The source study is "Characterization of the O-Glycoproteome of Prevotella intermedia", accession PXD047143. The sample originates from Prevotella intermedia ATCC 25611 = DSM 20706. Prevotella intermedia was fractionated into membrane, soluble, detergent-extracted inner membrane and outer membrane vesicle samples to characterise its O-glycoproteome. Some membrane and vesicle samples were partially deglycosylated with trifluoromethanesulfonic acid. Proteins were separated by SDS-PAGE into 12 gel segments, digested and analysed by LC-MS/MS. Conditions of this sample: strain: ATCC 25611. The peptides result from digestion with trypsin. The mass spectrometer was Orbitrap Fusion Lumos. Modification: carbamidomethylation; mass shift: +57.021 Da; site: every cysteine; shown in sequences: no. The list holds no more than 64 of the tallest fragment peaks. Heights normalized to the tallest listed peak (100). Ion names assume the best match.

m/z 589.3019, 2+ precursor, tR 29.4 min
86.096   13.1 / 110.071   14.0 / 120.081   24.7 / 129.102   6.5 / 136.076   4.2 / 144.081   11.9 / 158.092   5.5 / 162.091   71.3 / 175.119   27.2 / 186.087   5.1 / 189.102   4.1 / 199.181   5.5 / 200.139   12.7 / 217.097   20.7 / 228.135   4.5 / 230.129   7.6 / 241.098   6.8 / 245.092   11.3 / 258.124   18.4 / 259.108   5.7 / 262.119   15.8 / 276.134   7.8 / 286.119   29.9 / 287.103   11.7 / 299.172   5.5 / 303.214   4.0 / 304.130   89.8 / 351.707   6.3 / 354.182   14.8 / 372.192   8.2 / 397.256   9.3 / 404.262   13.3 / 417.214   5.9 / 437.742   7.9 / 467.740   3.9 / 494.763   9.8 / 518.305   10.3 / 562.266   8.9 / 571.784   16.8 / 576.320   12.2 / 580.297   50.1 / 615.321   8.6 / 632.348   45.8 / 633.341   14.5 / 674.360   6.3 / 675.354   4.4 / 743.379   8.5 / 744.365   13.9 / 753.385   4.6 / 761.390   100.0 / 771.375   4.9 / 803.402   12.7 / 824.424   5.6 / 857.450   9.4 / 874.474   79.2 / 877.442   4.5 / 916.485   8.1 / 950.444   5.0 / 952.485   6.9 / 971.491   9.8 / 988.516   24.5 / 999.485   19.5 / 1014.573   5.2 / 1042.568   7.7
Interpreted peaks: no assignments
Sequence: unassigned
Observed mass: 1176.589 Da